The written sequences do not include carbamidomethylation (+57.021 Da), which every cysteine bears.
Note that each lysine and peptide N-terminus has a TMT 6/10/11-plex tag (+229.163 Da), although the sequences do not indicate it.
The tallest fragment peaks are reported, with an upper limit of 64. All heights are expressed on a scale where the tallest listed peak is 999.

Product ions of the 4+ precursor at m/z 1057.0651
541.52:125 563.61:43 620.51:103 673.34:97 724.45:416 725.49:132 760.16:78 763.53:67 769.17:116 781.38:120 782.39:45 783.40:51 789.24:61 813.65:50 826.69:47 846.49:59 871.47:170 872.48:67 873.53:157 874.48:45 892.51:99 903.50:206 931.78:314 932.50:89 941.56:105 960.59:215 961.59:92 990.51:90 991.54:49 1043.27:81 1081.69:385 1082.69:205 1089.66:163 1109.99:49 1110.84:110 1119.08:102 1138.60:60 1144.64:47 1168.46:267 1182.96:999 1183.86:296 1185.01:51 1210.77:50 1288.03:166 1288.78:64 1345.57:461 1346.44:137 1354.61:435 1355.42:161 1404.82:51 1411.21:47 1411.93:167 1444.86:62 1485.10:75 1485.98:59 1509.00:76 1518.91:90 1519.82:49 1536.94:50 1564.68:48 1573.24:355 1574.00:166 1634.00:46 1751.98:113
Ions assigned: 541.52 is y9++, 673.34 is b4, 724.45 is y6, 725.49 is y6 iso1, 769.17 is y13++, 826.69 is y14++, 871.47 is y7, 872.48 is y7 iso1, 873.53 is b6, 874.48 is b6 iso1, 903.50 is y21+++, 931.78 is y16++, 932.50 is a7, 941.56 is y22+++, 960.59 is b7, 961.59 is b7 iso1, 990.51 is y23+++, 1081.69 is y9, 1082.69 is y9 iso1, 1089.66 is y26+++, 1144.64 is b9, 1182.96 is b17++, 1210.77 is y10, 1288.03 is b19++, 1345.57 is b20++, 1354.61 is y21++, 1404.82 is b11, 1411.21 is y22++, 1485.10 is y23++, 1518.91 is b12 or y13-H2O, 1536.94 is y13, 1573.24 is b24++
Sequences that fit:
1) DQTVSLSPSLFNPEDFKPLDPTQEPIFPPELLR (confidence 99%)
Modified residues: only the fixed ones; Calculated mass: 4224.2400 Da; Error: -2.1 ppm; Share of listed intensity explained: 67%; Cleavages seen: 14 of 32; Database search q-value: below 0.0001; Source protein: Xanthine dehydrogenase/oxidase (Xdh, P22985); Taxon: Rattus norvegicus; Observed mass: 4224.231 Da

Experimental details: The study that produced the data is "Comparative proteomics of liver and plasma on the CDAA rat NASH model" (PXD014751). Derived from Rattus norvegicus. Rats were fed a choline-deficient L-amino acid-defined (CDAA) diet with cholesterol to induce NASH or a choline-supplemented (CSAA) control diet, and liver and plasma were profiled by TMT proteomics at 12 weeks to find fibrosis-predictive plasma biomarkers. Healthy and diseased animals were distributed equally across TMT plexes, and the results were integrated with liver RNA-Seq and histology. Experimental condition: strain: Han Wistar (RjHan:WI); time: 12 weeks on diet; diet: CDAA and CSAA animals mixed in one TMT plex. Protease: trypsin. The instrument was Orbitrap Fusion Lumos, and the fragmentation method was CID. Fragment tolerance: 0.5 m/z.